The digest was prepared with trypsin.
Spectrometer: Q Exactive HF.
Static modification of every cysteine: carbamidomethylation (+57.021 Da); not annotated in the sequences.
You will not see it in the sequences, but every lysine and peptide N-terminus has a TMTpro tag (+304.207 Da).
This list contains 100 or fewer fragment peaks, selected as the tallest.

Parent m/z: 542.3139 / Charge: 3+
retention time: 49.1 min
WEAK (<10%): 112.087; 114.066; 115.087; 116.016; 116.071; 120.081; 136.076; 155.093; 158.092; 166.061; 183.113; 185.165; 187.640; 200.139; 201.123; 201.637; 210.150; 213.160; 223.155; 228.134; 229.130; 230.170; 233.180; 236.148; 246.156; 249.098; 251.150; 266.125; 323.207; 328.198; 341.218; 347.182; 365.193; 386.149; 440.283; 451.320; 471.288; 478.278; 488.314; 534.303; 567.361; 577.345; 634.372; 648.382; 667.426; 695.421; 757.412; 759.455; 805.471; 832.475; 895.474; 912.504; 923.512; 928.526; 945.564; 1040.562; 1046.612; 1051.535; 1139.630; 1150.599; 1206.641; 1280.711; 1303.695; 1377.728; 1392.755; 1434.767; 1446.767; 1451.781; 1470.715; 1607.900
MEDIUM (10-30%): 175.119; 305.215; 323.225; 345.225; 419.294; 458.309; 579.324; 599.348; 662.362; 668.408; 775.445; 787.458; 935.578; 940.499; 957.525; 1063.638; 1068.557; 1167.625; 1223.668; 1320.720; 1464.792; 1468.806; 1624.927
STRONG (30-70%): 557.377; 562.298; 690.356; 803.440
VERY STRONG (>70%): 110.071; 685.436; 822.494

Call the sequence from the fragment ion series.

Neutral precursor mass: 1623.920 Da, from m/z 542.3139 at charge 3+.

y series, read from the C-terminus, beginning at water plus a proton (19.018):
y1 175.119: +156.101 = R
y2 246.156: +71.037 = A
y3 345.225: +99.069 = V
y4 458.309: +113.084 = L/I
y5 557.377: +99.068 = V
y6 685.436: +128.059 = Q
y7 822.494: +137.058 = H
y8 935.578: +113.084 = L/I
y9 1063.638: +128.060 = Q
y10 1223.668: +160.030 = C(+57.02)
MH+ - last y ion: 401.26 = P with the terminal +304.21

b ladder (N-terminus first), start = proton (1.007):
b2 562.298: +561.291 = a gap (could be C(+57.02) + P, or E + Q, after taking off the terminal +304.21, in either order)
b3 690.356: +128.058 = Q
b4 803.440: +113.084 = L/I
b5 940.499: +137.059 = H
b6 1068.557: +128.058 = Q
b7 1167.625: +99.068 = V
b8 1280.711: +113.086 = L/I
From the last b ion to the whole peptide (MH+ - H2O): 326.21 = a gap (residues unknown)

matched_peptide = PCQLHQVIVAR; calculated_mass = 1623.920 Da. Telling L from I takes more than these masses.

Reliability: very strong, 99%
Peak identities: 175.119 y(1); 246.156 y(2); 345.225 y(3); 458.309 y(4); 557.377 y(5); 685.436 y(6); 822.494 y(7); 935.578 y(8); 1063.638 y(9); 1223.668 y(10); 562.298 b(2); 690.356 b(3); 803.440 b(4); 940.499 b(5); 1068.557 b(6); 1167.625 b(7); 1280.711 b(8); 158.092 y(1)-NH3; 229.130 y(2)-NH3; 328.198 y(3)-NH3; 668.408 y(6)-NH3; 805.471 y(7)-NH3; 1046.612 y(9)-NH3; 1206.641 y(10)-NH3; 1051.535 b(6)-NH3; 1150.599 b(7)-NH3; 534.303 a(2); 662.362 a(3); 775.445 a(4); 912.504 a(5); 1040.562 a(6); 1139.630 a(7); 1624.927 precursor; 185.165 VI-CO internal; 200.139 QV-CO internal; 213.160 VI internal; 223.155 LH-CO internal; 228.134 QV internal; 251.150 LH internal; 266.125 HQ internal; 341.218 QVI internal; 365.193 HQV internal; 478.278 LHQV internal; 110.071 imm(H); 112.087 imm(R-NH3); 305.215 tag ion